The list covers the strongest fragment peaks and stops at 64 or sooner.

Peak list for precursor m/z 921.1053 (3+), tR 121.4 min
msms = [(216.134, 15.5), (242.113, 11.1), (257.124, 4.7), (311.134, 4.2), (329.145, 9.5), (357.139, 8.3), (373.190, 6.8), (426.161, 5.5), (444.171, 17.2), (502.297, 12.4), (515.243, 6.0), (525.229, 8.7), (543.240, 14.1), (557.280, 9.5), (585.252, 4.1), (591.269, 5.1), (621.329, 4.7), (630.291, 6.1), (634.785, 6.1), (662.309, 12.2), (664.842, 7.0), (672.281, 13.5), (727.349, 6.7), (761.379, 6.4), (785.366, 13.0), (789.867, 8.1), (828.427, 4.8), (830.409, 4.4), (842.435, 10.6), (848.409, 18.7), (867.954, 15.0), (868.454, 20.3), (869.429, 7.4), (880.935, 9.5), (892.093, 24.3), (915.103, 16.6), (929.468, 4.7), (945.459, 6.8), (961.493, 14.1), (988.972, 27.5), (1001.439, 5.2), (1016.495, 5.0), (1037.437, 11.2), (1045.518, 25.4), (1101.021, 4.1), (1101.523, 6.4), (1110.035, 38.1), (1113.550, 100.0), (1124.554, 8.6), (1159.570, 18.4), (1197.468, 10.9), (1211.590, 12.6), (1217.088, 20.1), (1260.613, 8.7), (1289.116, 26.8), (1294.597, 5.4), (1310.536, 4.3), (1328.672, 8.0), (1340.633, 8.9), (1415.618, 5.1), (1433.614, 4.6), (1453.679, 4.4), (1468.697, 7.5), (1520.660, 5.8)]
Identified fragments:
- 502.297: y4
- 842.435: y7
- 929.468: y8
- 1016.495: y9
- 1113.550: y10
- 557.280: y10²⁺
- 621.329: y11²⁺
- 1328.672: y12
- 664.842: y12²⁺
- 830.409: y15²⁺
- 880.935: y16²⁺
- 945.459: y17²⁺
- 988.972: y18²⁺
- 1045.518: y19²⁺
- 1110.035: y20²⁺
- 1159.570: y21²⁺
- 1217.088: y22²⁺
- 1289.116: y24²⁺
- 892.093: y25³⁺
- 242.113: b3
- 329.145: b4
- 444.171: b5
- 543.240: b6
- 672.281: b7
- 785.366: b8
- 1001.439: b10
- 1433.614: b14
- 1520.660: b15
- 1101.021: y20-H2O²⁺
- 1101.523: y20-NH3²⁺
- 311.134: b4-H2O
- 426.161: b5-H2O
- 525.229: b6-H2O
- 1415.618: b14-H2O
- 515.243: a6
- 915.103: precursor-H2O³⁺
- 216.134: SK internal
- 357.139: PGSD internal
- 585.252: PGSDVE internal
Proposed sequence: SPGSDVELSETTTESKPSSPQDLVDR (confidence 99%)
Modifications: none
Elemental formula: C113H185N31O49
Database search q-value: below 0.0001
Observed mass: 2760.294 Da
Probably co-isolated: MIQQESYLSVADNSGAK [z=2] - b3 373.190, y6 591.269, b5 630.291, y7 662.309, y8 761.379, y9 848.409, y10 961.493, y11 1124.554, y12 1211.590, y13 1340.633, y14 1468.697

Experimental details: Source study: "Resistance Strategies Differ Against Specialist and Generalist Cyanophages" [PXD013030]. Experimental condition: organism: Synechococcus; treatment: cyanophage infection. enzyme=trypsin. Acquisition details: instrument Q Exactive, fragmentation HCD.